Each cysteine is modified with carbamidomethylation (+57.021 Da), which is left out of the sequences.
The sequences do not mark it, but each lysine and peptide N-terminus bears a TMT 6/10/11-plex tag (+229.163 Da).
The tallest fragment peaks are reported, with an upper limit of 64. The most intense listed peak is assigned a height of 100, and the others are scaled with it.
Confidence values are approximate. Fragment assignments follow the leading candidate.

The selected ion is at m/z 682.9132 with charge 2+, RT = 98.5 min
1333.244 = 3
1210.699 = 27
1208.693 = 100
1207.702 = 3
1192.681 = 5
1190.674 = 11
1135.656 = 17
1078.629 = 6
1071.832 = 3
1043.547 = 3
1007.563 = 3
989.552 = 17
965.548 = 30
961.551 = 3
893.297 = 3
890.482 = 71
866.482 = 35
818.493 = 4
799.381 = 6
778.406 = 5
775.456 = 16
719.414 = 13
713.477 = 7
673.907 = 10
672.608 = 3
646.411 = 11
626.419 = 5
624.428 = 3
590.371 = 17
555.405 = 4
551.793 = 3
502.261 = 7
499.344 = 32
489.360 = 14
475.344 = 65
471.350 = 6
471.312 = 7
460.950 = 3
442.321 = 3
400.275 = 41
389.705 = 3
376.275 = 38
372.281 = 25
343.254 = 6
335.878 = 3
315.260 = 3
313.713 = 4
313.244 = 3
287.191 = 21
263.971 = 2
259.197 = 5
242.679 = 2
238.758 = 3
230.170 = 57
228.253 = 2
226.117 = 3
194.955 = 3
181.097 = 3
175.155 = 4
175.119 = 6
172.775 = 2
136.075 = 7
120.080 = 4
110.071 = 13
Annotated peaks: 376.28 y1+; 475.34 y2+; 590.37 y3+; 719.41 y4+; 866.48 y5+; 965.55 y6+; 1078.63 y7+; 287.19 b1+; 400.28 b2+; 499.34 b3+; 646.41 b4+; 775.46 b5+; 890.48 b6+; 989.55 b7+; 259.20 a1+; 372.28 a2+; 471.35 a3+; 961.55 a7+; 673.91 precursor-H2O++; 120.08 imm. F; 230.17 whole tag
Candidate: GIVFEDVK
How sure: 0.99
Calculated monoisotopic mass: 1363.8117 Da; Mass error: +0.1 ppm; Intensity explained: 62%; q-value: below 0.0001; Organism: Felis catus; Neutral mass: 1363.812 Da; Order not shown by the fragments: none

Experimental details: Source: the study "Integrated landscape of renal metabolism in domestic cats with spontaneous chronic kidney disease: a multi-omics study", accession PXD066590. The sample comes from Felis catus. Sample conditions: material: kidney medulla. Digest: trypsin. These spectra were measured on Orbitrap Fusion Lumos.